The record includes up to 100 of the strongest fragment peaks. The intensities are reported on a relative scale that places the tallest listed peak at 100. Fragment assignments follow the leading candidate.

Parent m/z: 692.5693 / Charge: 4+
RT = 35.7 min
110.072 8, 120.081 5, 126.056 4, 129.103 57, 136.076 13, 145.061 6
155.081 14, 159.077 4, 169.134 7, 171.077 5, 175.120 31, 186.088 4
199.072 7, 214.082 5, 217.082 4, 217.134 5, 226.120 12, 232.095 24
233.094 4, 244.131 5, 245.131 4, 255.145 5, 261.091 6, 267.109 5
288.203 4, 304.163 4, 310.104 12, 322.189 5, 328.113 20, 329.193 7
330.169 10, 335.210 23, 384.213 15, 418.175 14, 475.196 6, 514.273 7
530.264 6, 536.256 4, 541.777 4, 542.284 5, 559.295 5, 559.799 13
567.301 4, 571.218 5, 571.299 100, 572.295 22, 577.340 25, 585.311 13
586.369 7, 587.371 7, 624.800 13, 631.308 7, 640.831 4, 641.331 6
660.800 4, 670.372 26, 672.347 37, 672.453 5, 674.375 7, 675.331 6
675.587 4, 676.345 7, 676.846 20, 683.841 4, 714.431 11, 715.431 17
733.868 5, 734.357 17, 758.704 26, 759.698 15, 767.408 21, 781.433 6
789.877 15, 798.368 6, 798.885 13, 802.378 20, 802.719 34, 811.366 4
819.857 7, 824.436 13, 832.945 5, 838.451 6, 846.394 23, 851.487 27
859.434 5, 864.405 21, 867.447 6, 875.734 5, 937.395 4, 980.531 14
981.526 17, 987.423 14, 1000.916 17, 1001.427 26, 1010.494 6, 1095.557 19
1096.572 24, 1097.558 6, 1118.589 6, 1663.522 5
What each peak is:
175.12: y1 +R
329.19: y3 +GP
514.27: y5 +GQ
571.30: y6 +G
670.37: y7 +V
767.41: y8 +P
384.21: y8++
824.44: y9 +G
672.35: y20+++
758.70: y23+++ +GSD
802.38: y24+++ +M
145.06: b2 +SG
232.10: b3 +S
571.22: b11++
1000.92: b20++
255.15: y2-NH3
214.08: b3-H2O
186.09: int(GGA)
226.12: int(AGP)
120.08: Imm-F
802.72: y24+++ isotope
Candidate: SGSMMGSDMRTERFGQGGAGPVGGQGPR
Match confidence: 90%
Modified residues: none
Elemental formula: C110H179N39O39S3
Calculated monoisotopic mass: 2766.2385 Da
Intensity explained: 34%
Organism: Homo sapiens
Observed mass: 2766.248 Da
Order not fixed by the main ion series: S1-G2, G6-D8, M9-T11, E12-A19, G24-Q25, G26-P27

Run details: The sample originates from Homo sapiens. Frag. method: HCD.